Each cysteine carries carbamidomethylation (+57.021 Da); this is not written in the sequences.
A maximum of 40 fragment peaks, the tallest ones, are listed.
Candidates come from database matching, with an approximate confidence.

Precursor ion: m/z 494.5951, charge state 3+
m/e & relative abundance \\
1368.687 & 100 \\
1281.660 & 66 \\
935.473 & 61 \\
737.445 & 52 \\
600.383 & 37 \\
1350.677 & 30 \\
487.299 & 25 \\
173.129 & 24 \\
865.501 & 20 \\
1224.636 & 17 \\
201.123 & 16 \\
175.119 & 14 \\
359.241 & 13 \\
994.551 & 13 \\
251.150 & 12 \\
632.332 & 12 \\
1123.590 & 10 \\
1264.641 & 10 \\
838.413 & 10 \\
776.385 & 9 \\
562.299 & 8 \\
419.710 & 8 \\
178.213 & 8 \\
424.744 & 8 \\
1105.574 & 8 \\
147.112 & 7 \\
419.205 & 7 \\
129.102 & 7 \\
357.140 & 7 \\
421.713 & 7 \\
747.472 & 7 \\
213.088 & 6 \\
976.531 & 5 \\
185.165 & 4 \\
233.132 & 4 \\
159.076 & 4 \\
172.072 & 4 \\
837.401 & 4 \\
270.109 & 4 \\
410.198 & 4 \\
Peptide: LSGTEEQHLQAIR [secure, 99%]
Elemental formula: C62H104N20O22
Precursor error: +0.0 ppm
Share of listed intensity explained: 75%
Backbone bonds with an ion: 11 of 12
Source protein: TATA element modulatory factor (LOC113498367, A0A7E5W0R4)
Species: Trichoplusia ni
Neutral mass: 1480.763 Da
Stretches of unproven order: A11-I12
Peak annotations:
y1 +R 175.12
y3 +AI 359.24
y4 +Q 487.30
y5 +L 600.38
y6 +H 737.45
y7 +Q 865.50
y8 +E 994.55
y9 +E 1123.59
y9^2 562.30
y10 +T 1224.64
y11 +G 1281.66
y12 +S 1368.69
b2 +LS 201.12
y7-NH3^2 424.74
y8-H2O 976.53
y9-H2O 1105.57
y11-NH3 1264.64
y11-H2O^2 632.33
y12-H2O 1350.68
a2 173.13
internal-GT 159.08
internal-HL 251.15

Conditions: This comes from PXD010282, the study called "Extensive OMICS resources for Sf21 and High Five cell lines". Species in the dataset: Spodoptera frugiperda and Trichoplusia ni. Sample conditions: strain: High Five; material: cells; extract: tryptic peptides, high pH reversed-phase prefractionated; method: MaxQuant Andromeda peak list, HCD FTMS. The protein sample was treated with trypsin for digestion. The software merged each recognised isotope cluster into one peak at charge 1.